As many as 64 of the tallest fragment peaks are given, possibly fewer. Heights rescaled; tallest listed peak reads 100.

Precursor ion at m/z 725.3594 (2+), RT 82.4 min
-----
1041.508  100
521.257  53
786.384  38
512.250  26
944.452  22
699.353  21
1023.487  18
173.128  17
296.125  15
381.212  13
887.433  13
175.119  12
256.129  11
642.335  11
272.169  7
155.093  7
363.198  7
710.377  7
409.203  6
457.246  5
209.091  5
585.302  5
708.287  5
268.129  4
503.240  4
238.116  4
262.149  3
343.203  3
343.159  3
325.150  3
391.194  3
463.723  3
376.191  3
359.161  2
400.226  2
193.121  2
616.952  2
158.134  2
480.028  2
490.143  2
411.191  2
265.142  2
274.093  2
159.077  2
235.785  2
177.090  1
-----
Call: (pyro)-QPSLPGTSGGGAGGAPR 0.99
PTMs: cyclisation to pyroglutamate on the N-terminus; Elemental formula: C60H96N20O22; Explained intensity: 84%; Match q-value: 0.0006; Protein's organism: Chlamydomonas reinhardtii
Peaks accounted for: int. GT at 159.077; y1 at 175.119; b2 at 209.091; int. PGT-H2O at 238.116; int. PGT at 256.129; a3 at 268.129; y2 at 272.169; b3 at 296.125; int. PGTS at 343.159; y3 at 343.203; a4 at 381.212; b4-H2O at 391.194; y4 at 400.226; b4 at 409.203; y5 at 457.246; y12-H2O^2 at 463.723; y13-H2O^2 at 512.250; y13^2 at 521.257; y7 at 585.302; y8 at 642.335; y9 at 699.353; y10 at 786.384; y11 at 887.433; y12 at 944.452; y13-H2O at 1023.487; y13 at 1041.508

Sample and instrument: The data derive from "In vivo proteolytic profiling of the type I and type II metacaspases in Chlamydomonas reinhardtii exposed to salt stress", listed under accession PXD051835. Organism: Chlamydomonas reinhardtii. Proteolysis: trypsin. Instrument | Q Exactive HF.